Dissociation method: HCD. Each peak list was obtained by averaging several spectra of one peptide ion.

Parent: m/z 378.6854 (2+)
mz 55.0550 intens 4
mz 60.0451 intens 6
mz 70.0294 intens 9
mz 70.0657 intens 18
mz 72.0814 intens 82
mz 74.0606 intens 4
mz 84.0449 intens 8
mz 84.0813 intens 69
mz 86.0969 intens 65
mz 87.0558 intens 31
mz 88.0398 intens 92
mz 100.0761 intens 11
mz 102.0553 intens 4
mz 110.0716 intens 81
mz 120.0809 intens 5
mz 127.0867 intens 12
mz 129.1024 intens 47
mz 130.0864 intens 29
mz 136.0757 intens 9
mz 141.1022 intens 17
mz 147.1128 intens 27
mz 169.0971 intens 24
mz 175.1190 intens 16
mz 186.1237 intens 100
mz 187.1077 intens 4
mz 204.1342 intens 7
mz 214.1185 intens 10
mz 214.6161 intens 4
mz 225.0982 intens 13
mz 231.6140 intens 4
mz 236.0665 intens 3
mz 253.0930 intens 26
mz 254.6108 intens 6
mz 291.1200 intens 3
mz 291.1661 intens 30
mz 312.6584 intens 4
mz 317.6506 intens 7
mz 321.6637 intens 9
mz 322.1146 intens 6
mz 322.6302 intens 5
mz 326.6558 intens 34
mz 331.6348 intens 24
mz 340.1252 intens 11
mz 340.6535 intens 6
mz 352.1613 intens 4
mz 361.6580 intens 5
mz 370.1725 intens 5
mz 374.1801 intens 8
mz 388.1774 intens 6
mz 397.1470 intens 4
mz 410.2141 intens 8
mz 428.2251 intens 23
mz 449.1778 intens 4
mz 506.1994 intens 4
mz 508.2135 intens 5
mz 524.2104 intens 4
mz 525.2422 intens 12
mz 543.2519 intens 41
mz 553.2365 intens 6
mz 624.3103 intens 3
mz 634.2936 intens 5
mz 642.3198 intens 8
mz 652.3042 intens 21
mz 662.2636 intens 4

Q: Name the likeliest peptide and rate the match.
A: NVDHSGK, 99%

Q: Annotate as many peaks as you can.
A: 147.1128 is y1, 204.1342 is y2, 291.1661 is y3, 428.2251 is y4, 214.6161 is y4²⁺, 543.2519 is y5, 642.3198 is y6, 321.6637 is y6²⁺, 214.1185 is b2, 553.2365 is b5, 129.1024 is y1-H2O, 130.0864 is y1-NH3, 187.1077 is y2-NH3, 410.2141 is y4-H2O, 525.2422 is y5-H2O, 624.3103 is y6-H2O, 312.6584 is y6-H2O²⁺, 449.1778 is b4-NH3, 87.0558 is a1, 186.1237 is a2, 370.1725 is parent-NH3²⁺, 225.0982 is internal HS, 253.0930 is internal DH, 322.1146 is internal DHS-H2O, 340.1252 is internal DHS, 352.1613 is internal VDH, 397.1470 is internal DHSG, 60.0451 is immonium S, 72.0814 is immonium V, 84.0813 is immonium K-NH3, 88.0398 is immonium D, 110.0716 is immonium H

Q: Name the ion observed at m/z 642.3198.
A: Ion: y6. m/z: 642.3198. Corresponds to the last 6 residues (VDHSGK), charge 1+.